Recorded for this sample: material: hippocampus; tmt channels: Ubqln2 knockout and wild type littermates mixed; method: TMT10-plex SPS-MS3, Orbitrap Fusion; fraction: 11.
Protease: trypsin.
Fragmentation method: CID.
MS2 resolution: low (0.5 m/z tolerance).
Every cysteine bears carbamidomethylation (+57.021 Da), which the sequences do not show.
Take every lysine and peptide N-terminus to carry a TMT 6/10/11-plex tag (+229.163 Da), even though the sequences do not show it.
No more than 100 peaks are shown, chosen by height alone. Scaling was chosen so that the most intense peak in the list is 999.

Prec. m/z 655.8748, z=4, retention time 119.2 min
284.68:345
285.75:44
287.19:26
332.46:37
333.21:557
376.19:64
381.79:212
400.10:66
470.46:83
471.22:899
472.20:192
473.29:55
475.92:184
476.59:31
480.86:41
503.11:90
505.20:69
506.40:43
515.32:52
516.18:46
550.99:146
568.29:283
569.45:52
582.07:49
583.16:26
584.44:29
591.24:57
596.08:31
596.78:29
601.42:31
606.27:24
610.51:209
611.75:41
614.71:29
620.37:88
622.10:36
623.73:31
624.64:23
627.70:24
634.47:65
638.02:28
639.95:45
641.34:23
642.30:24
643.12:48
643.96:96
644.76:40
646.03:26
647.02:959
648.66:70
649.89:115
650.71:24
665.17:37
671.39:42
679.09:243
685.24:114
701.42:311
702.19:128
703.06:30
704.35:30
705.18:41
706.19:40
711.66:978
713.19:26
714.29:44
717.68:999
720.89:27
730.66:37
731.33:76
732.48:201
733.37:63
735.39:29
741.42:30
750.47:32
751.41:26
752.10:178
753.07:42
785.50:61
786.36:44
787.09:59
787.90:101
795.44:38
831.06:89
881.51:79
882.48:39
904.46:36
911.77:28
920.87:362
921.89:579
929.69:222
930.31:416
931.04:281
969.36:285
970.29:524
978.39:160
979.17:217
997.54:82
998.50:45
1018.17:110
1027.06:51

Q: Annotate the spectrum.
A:
717.68 → y21³⁺
471.22 → b3
930.31 → y18²⁺
701.42 → y13²⁺
568.29 → b4
610.51 → b11²⁺
472.20 → b3 isotope
752.10 → y14²⁺
978.39 → y19²⁺
649.89 → b12-H2O²⁺
685.24 → y20³⁺
1018.17 → y20-H2O²⁺
787.90 → y15²⁺
643.96 → y12-H2O²⁺
831.06 → y16²⁺
620.37 → y18³⁺
634.47 → y6
569.45 → b4 isotope
904.46 → y8
287.19 → b1

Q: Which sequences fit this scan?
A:
#1 GLAPPPPTSATPSLLSNRPPPPAR - 0.99

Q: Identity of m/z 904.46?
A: The signal at m/z 904.46 corresponds to y8, namely the last 8 residues (NRPPPPAR), charge 1+.

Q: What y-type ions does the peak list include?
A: y6, y8, y13, y14, y15, y16, y18, y19, y20 and y21.

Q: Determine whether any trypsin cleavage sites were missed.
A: No, none.